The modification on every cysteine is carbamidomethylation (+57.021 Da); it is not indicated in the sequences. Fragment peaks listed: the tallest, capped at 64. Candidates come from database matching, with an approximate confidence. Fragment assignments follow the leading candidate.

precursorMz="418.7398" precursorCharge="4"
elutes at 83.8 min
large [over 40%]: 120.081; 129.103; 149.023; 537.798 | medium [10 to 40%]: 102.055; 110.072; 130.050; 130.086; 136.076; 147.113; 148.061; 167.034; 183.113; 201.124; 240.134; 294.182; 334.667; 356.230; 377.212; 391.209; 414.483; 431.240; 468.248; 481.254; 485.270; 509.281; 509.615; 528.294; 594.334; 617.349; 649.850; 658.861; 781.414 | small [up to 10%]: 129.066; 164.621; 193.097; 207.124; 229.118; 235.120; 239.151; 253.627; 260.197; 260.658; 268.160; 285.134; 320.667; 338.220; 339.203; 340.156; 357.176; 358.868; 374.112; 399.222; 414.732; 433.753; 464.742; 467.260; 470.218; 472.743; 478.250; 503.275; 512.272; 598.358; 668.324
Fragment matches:
- 147.11: y1
- 294.18: y2
- 431.24: y3
- 528.29: y4
- 481.25: y7²⁺
- 537.80: y8²⁺
- 358.87: y8³⁺
- 594.33: y9²⁺
- 658.86: y10²⁺
- 356.23: b3
- 485.27: b4
- 598.36: b5
- 509.28: b12³⁺
- 129.10: y1-H2O
- 130.09: y1-NH3
- 472.74: y7-NH3²⁺
- 649.85: y10-H2O²⁺
- 239.15: b2-H2O
- 240.13: b2-NH3
- 338.22: b3-H2O
- 339.20: b3-NH3
- 467.26: b4-H2O
- 468.25: b4-NH3
- 414.48: parent-NH3⁴⁺
- 201.12: VE-CO internal
- 207.12: PH-CO internal
- 229.12: VE internal
- 235.12: PH internal
- 285.13: HF internal
- 357.18: QVE internal
- 102.06: E immonium
- 110.07: H immonium
- 120.08: F immonium
- 136.08: Y immonium
- 414.73: parent-NH3⁴⁺ 13C
- 509.62: b12³⁺ 13C
Sequence: KQVEILNRYPHFK
Confidence: high
Also possible: nothing close
Theoretical neutral mass: 1670.9257 Da
Precursor mass error: +2.6 ppm
Share of listed intensity explained: 68%
Cleavages seen: 8 of 12
Measured neutral mass: 1670.930 Da

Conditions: The sample originates from Homo sapiens. Experimental condition: method: Q Exactive, LC-MS/MS. The protein sample was treated with trypsin for digestion. The experiment used HCD for fragmentation.